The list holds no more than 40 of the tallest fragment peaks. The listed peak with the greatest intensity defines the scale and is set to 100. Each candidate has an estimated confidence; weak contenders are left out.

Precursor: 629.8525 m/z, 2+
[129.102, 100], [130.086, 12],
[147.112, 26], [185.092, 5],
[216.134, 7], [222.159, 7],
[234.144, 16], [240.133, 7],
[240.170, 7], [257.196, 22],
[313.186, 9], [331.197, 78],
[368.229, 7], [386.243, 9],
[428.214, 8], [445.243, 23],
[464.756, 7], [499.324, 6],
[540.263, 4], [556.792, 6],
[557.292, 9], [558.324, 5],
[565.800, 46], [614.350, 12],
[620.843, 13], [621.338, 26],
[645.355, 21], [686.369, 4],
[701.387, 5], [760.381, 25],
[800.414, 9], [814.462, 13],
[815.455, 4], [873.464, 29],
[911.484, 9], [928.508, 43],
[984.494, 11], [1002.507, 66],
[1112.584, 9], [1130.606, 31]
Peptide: KKEIDSINPSK [99%]
Modified residues: none
Monoisotopic mass: 1257.6929 Da
Error: -1.9 ppm
Matched intensity: 95%
Residues whose order the peaks leave open: none
Fragment annotation: 129.102 -> y1-H2O; 331.197 -> y3; 1002.507 -> y9; 565.800 -> y10++; 928.508 -> b8; 1130.606 -> y10; 873.464 -> y8; 147.112 -> y1; 621.338 -> parent-NH3++; 760.381 -> y7; 445.243 -> y4; 257.196 -> b2; 645.355 -> y6; 234.144 -> y2; 620.843 -> parent-H2O++; 814.462 -> b7; 130.086 -> y1-NH3; 614.350 -> b5; 984.494 -> y9-H2O; 911.484 -> b8-NH3; 313.186 -> y3-H2O; 557.292 -> y10-NH3++; 386.243 -> b3; 1112.584 -> b10; 428.214 -> y4-NH3; 368.229 -> b3-H2O; 216.134 -> y2-H2O; 240.170 -> b2-NH3; 464.756 -> b8++; 499.324 -> b4; 556.792 -> b10++; 185.092 -> int. PS; 701.387 -> b6; 558.324 -> y5

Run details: The peptides come from proteins digested with trypsin. Acquisition details: instrument Orbitrap Exploris 480, fragmentation HCD.